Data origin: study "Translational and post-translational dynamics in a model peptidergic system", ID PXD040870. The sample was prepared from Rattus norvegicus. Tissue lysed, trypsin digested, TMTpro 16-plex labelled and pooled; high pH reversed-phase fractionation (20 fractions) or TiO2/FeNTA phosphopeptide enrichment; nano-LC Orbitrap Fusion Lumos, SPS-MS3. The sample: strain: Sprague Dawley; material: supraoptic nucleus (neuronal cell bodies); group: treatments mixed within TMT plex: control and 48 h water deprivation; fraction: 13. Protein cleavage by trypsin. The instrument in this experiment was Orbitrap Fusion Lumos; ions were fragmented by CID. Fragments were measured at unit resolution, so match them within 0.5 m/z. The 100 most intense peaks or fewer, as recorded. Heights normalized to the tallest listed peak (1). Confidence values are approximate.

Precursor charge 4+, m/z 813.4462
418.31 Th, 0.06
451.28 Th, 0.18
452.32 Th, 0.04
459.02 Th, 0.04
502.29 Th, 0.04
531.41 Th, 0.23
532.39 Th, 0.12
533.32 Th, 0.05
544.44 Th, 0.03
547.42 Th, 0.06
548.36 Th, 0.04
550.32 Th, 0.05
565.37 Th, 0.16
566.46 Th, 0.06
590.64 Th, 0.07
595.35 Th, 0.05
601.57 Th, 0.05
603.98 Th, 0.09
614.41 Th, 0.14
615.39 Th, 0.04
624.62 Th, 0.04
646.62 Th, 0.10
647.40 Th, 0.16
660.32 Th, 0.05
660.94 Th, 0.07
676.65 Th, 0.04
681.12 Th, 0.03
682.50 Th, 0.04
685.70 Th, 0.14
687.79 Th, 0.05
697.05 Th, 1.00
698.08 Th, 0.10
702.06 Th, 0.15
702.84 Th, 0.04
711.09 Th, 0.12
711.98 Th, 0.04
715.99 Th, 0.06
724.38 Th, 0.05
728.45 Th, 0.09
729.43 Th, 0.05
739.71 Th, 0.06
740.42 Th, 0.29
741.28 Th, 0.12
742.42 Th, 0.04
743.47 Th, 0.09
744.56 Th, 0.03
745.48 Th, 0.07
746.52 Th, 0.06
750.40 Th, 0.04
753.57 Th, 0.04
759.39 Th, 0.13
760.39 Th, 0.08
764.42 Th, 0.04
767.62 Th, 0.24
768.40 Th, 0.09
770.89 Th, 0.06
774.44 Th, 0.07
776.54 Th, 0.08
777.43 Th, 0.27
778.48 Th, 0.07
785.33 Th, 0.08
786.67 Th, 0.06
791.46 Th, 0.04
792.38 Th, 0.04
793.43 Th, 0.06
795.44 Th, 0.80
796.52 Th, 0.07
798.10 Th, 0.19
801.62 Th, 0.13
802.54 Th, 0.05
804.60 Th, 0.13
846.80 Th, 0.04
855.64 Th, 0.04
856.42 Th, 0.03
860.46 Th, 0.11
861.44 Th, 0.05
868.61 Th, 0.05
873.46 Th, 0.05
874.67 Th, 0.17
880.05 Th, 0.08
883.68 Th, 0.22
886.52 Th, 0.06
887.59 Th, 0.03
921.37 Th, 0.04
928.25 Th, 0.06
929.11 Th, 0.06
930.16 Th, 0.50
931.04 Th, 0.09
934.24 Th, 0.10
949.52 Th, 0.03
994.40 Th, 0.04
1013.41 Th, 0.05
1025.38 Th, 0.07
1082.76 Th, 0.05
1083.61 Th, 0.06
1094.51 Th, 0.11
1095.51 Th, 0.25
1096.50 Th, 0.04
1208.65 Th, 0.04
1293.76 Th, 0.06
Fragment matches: 451.28 is y(1), 614.41 is y(2), 860.46 is y(4), 743.47 is y(9)^2, 930.16 is y(12)^2, 774.44 is b(4), 873.46 is b(5), 697.05 is b(7)^2, 883.68 is b(10)^2, 728.45 is y(3)-17, 874.67 is b(10)-18^2, 452.32 is y(1) 13C, 615.39 is y(2) 13C, 729.43 is y(3)-17 13C, 861.44 is y(4) 13C
Proposed peptide: (tmtpro)-DLLQVSK(tmtpro)PEFPWDNIDMYK(tmtpro)
Certainty: 0.99
PTMs: a TMTpro tag on the N-terminus, a TMTpro tag on K7 and a TMTpro tag on K19; Error: -0.3 ppm; Cleavages seen: 7 of 18; From protein: Proenkephalin-A (Penk, P04094); Location: 67-85; Precursor neutral mass: 3249.756 Da